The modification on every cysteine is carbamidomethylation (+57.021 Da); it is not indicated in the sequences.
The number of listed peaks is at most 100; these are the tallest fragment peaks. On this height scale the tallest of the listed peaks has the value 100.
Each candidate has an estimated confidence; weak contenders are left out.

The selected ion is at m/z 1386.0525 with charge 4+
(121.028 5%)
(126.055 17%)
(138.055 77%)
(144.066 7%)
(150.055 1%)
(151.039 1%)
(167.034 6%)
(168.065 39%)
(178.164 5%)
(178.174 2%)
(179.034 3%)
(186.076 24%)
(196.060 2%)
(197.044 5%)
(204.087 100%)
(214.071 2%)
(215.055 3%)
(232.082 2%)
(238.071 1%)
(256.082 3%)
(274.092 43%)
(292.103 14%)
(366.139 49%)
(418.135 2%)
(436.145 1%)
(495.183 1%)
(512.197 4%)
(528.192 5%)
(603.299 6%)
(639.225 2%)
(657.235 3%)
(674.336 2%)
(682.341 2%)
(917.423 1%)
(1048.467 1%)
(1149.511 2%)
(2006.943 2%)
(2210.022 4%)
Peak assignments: 603.30 (y5) | 674.34 (y6) | 917.42 (y8) | 1048.47 (y9) | 1149.51 (y10) | 138.06 (HexNAc fragment) | 144.07 (HexNAc fragment) | 168.07 (HexNAc-2H2O) | 186.08 (HexNAc-H2O) | 204.09 (HexNAc) | 274.09 (NeuAc-H2O) | 292.10 (NeuAc) | 366.14 (HexHexNAc) | 512.20 (HexHexNAcFuc) | 528.19 (Hex2HexNAc) | 657.24 (HexHexNAcNeuAc) | 2006.94 (Y0) | 2210.02 (Y1)
Rank 1: AVISMLN[+3534.2430]ETMNEAPEETK, probable, 90%
Calculated monoisotopic mass: 5540.1766 Da | Mass error: +0.8 ppm | Explained intensity: 85% | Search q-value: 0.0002

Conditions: Sample conditions: organism: Mus musculus; material: brain; treatment: untreated; extract: C18 desalting, MAX then HILIC glycopeptide enrichment. Proteolytic enzyme: trypsin. The peptide ions were fragmented by HCD; the mass spectrometer was Orbitrap Fusion Lumos.